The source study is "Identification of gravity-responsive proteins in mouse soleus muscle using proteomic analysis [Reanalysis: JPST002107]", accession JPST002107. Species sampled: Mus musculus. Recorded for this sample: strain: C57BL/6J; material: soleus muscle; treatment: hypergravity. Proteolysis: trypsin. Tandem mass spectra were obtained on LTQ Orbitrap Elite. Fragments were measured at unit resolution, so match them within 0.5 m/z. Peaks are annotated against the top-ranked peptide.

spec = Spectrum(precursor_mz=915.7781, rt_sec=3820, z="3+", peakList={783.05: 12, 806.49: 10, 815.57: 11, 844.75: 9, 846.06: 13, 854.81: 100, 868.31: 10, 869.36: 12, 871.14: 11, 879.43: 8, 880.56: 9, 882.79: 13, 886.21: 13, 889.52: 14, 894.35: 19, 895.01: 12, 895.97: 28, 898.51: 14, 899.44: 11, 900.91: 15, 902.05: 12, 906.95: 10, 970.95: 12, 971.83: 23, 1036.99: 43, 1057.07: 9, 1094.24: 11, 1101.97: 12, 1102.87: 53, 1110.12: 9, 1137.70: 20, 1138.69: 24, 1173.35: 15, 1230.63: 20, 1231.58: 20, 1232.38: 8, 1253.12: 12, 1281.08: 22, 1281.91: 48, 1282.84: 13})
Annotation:
m/z 806.49: y13^2+
m/z 871.14: y14^2+ +E
m/z 970.95: y16^2+ +AE
m/z 1036.99: y17^2+ +M
m/z 1101.97: y18^2+ +M
m/z 1137.70: y19^2+ +A
m/z 1173.35: y20^2+ +A
m/z 1230.63: y21^2+ +D
m/z 1281.08: y22^2+ +T
m/z 854.81: y22^3+
Call: AITDAAMMAEELKKEQDTSAH(cam)LER (0.10) or AITDAAMMAEELK(cam)KEQDTSAHLER (0.05) or AITDAAMMAEELKK(cam)EQDTSAHLER (0.05) or AITDAAMMAEELKKEQD(cam)TSAHLER (0.05)